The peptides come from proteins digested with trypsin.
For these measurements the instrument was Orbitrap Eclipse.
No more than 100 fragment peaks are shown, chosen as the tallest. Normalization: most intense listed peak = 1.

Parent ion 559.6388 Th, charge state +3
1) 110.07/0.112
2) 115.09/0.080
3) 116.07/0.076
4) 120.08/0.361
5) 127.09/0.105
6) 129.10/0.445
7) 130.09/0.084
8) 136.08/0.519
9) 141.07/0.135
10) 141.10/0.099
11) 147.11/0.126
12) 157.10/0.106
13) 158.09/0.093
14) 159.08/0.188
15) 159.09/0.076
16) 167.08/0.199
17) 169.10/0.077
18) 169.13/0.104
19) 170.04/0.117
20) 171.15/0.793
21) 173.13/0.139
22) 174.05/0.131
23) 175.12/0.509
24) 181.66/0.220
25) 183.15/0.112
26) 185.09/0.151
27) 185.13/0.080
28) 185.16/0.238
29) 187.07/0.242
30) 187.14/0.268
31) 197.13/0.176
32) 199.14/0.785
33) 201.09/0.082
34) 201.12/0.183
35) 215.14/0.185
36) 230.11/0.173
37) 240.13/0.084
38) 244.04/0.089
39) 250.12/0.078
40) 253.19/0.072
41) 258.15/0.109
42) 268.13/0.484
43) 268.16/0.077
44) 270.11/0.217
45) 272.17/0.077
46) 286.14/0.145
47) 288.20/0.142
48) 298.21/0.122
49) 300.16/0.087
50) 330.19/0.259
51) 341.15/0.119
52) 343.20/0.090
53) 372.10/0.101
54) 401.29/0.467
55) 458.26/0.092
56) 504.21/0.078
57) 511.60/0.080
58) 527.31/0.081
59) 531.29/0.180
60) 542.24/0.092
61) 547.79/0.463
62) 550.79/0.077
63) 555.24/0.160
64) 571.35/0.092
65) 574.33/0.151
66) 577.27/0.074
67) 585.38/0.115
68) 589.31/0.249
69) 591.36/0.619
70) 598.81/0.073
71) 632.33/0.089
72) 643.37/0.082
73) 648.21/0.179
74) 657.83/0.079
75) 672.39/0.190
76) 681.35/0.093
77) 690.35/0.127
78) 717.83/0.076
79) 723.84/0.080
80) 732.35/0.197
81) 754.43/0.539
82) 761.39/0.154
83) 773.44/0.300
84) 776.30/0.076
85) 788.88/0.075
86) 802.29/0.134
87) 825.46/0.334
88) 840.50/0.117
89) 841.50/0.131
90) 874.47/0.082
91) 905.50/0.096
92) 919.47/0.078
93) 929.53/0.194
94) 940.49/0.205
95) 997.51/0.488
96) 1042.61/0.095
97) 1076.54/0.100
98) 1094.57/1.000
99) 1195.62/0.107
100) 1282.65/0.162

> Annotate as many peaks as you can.
* 175.12 = y1
* 288.20 = y2
* 401.29 = y3
* 591.36 = y4
* 754.43 = y5
* 825.46 = y6
* 940.49 = y7
* 997.51 = y8
* 1094.57 = y9
* 547.79 = y9^2
* 1195.62 = y10
* 1282.65 = y11
* 690.35 = y12^2
* 199.14 = b2
* 298.21 = b3
* 158.09 = y1-17
* 574.33 = y4-17
* 589.31 = y10-18^2
* 681.35 = y12-18^2
* 171.15 = a2
* 157.10 = internal-PS-28
* 159.08 = internal-DA-28
* 167.08 = internal-PS-18
* 169.13 = internal-VP-28
* 185.09 = internal-PS
* 187.07 = internal-DA
* 197.13 = internal-VP
* 268.13 = internal-PST-18
* 270.11 = internal-PGD
* 286.14 = internal-PST
* 341.15 = internal-PGDA
* 555.24 = internal-PSTPGD
* 136.08 = Y immonium
* 159.09 = W immonium

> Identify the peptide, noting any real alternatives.
VVVPSTPGDAYW(kyn)LLR [90%]

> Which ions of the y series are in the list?
y1, y2, y3, y4, y5, y6, y7, y8, y9, y10, y11 and y12.